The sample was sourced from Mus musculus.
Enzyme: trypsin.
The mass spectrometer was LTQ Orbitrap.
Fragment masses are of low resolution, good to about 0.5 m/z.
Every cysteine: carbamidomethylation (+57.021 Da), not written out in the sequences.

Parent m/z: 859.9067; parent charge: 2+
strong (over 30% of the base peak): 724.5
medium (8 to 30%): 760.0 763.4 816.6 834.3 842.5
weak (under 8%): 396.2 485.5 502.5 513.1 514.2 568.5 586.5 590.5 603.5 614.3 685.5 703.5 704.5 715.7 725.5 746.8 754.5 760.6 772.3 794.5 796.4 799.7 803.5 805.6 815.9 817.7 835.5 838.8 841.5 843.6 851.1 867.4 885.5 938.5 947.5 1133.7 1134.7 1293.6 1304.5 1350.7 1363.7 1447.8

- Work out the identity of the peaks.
  y12++ = 724.5, y13++ = 760.0, y7-H2O = 816.6, y7 = 834.3, y6 = 763.4, parent-H2O++ = 851.1, y7-H2O isotope = 817.7, y8 = 947.5, y9 = 1133.7, y12 = 1447.8, y5 = 603.5, b7-H2O = 754.5, b9-H2O = 938.5, y9 isotope = 1134.7, b8 = 885.5, y7 isotope = 835.5

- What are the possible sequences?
  - LSAPGCWLACTSFSR[Label:13C(6)] (0.99)

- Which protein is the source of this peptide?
  Proteolipid protein 2 (Plp2, Q9R1Q7), residues 7 to 21.

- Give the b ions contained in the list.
  b8.